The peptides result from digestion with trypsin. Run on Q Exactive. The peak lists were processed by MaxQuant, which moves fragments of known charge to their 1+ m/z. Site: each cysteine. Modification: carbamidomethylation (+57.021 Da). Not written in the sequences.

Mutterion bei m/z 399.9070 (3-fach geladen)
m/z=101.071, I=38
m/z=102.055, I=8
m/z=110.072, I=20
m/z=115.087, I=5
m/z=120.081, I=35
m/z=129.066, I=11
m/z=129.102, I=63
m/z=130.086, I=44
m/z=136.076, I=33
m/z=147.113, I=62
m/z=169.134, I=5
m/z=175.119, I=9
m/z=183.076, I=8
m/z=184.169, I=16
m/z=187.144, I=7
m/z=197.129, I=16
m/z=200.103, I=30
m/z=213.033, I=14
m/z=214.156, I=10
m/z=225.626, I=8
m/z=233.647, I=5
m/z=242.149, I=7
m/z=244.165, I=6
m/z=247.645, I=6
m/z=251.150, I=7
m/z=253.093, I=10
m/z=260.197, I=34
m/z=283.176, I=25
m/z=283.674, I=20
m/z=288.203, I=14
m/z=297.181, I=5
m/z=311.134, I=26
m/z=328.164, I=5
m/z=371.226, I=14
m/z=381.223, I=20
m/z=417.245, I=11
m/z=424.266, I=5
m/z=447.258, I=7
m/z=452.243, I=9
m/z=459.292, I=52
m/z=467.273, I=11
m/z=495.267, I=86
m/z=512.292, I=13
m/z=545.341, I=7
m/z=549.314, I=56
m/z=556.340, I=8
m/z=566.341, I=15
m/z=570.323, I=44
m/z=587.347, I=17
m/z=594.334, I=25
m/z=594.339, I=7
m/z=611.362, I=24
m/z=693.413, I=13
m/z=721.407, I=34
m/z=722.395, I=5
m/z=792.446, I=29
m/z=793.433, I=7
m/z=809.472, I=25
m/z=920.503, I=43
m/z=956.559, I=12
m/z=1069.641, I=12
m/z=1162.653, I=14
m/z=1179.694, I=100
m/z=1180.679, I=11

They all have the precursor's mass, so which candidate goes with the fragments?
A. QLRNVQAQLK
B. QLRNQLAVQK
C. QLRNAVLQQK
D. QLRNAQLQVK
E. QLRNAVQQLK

A.

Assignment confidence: confident, 99%
Peak labels: 147.113 is y1, 260.197 is y2, 459.292 is y4, 587.347 is y5, 956.559 is y8, 1069.641 is y9, 242.149 is b2, 512.292 is b4, 611.362 is b5, 129.102 is y1-18, 130.086 is y1-17, 371.226 is y3-17, 570.323 is y5-17, 381.223 is b3-17, 495.267 is b4-17, 247.645 is b4-18^2, 594.334 is b5-17, 297.181 is b5-18^2, 721.407 is b6-18, 722.395 is b6-17, 792.446 is b7-18, 793.433 is b7-17, 920.503 is b8-18, 101.071 is a1, 214.156 is a2, 200.103 is internal-QA, 328.164 is internal-QAQ